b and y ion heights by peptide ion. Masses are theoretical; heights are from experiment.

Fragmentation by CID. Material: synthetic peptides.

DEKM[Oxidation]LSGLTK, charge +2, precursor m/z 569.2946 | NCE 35
245.077 3 b2
248.160 11 y2
253.153 1 y5 2+
317.149 1 b5 2+
361.245 2 y3
373.172 7 b3
383.212 1 y7 2+
389.176 2 b7 2+
418.266 13 y4
445.718 2 b8 2+
447.260 63 y8 2+
496.242 4 b9 2+
505.298 30 y5
511.781 100 y9 2+
520.207 8 b4
618.382 35 y6
633.291 7 b5
720.323 4 b6
765.417 60 y7
777.345 2 b7
890.429 8 b8
893.512 10 y8
991.477 7 b9
1022.555 1 y9

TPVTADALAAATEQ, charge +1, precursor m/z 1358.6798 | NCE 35
399.224 1 b4
448.204 1 y4
470.261 1 b5
519.241 3 y5
585.288 8 b6
590.278 3 y6
656.325 8 b7
703.362 6 y7
769.409 26 b8
774.399 7 y8
840.446 47 b9
889.426 3 y9
911.483 85 b10
960.463 2 y10
982.520 96 b11
1061.511 7 y11
1083.568 23 b12
1160.579 1 y12
1212.611 100 b13
1257.632 2 y13

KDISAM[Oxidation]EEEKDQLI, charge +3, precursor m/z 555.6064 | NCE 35
179.110 1 b3 2+
244.129 1 b2
245.186 1 y2
258.145 1 b5 2+
331.663 1 b6 2+
357.213 1 b3
373.208 1 y6 2+
373.245 1 y3
396.184 1 b7 2+
437.729 1 y7 2+
444.245 1 b4
460.705 3 b8 2+
488.271 1 y4
515.282 1 b5
525.226 2 b9 2+
575.768 1 y9 2+
589.274 1 b10 2+
611.287 1 y10 2+
616.366 1 y5
646.787 1 b11 2+
654.803 1 y11 2+
662.318 1 b6
710.817 30 b12 2+
711.345 30 y12 2+
745.409 2 y6
767.359 100 b13 2+
768.859 18 y13 2+
791.360 1 b7
874.452 1 y7
920.403 1 b8
1003.494 1 y8
1049.446 1 b9
1177.541 1 b10
1292.568 1 b11